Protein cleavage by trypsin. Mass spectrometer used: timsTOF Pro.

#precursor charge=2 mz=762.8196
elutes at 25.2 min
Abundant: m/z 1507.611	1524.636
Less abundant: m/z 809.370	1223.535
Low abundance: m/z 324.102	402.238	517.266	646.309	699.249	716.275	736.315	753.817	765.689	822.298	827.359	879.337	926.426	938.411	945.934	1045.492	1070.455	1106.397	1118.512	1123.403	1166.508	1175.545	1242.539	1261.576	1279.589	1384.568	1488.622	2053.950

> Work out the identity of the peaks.
402.238 is y4, 517.266 is y5 +D, 646.309 is y6 +E, 809.370 is y7 +Y, 938.411 is y8 +Q(+0.98), 1166.508 is y10 +PM, 1223.535 is y11 +G, 716.275 is b6, 879.337 is b7 +Y, 1123.403 is b9 +ED, 699.249 is b6-NH3, 1106.397 is b9-NH3, 753.817 is p-H2O^2+, 1524.636 is p

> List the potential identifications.
WDGPMQ(+0.98)YEDPTGK
Confidence: confident, 99%

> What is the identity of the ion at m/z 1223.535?
That's y11 at m/z 1223.535, in other words the last 11 residues (GPMQYEDPTGK), charge 1+.